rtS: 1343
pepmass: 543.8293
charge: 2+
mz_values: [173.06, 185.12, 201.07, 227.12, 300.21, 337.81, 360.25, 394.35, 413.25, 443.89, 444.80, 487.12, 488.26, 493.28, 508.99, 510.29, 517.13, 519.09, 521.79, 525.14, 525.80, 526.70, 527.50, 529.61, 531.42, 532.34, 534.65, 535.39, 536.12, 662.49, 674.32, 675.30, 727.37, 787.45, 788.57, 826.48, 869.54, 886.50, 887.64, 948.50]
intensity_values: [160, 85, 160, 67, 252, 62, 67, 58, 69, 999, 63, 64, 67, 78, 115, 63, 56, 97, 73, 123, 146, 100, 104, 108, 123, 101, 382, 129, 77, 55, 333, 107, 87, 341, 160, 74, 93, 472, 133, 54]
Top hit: TVVIKGEVNK
Probability: 0.99
Modifications: none; Molecular formula: C48H87N13O15; Theoretical neutral mass: 1085.6445 Da; Mass error: -0.4 ppm; Matched intensity: 69%; Cleavages seen: 6 of 9; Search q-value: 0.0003; Order taken from the database: K5-E7, N9-K10
Annotated peaks: 360.25 (y3), 674.32 (y6), 337.81 (y6^2), 787.45 (y7), 394.35 (y7^2), 886.50 (y8), 443.89 (y8^2), 493.28 (y9^2), 201.07 (b2), 300.21 (b3), 413.25 (b4), 727.37 (b7), 826.48 (b8), 869.54 (y8-NH3), 173.06 (a2), 534.65 (p-H2O^2), 675.30 (y6 iso1), 788.57 (y7 iso1), 887.64 (y8 iso1)

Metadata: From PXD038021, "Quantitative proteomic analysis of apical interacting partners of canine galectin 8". The origin of the sample is Canis lupus familiaris. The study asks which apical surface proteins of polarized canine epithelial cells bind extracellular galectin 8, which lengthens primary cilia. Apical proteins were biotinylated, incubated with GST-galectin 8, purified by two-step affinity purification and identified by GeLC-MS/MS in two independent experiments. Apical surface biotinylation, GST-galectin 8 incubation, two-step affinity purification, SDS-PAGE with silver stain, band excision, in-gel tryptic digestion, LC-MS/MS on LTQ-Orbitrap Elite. The sample: treatment: GST-galectin 8 pull-down; extract: apical biotinylation and two-step affinity purification. Cleaved with trypsin. The instrument in this experiment was LTQ Orbitrap Elite; ions were fragmented by CID. Fragment m/z values are accurate only to about 0.5.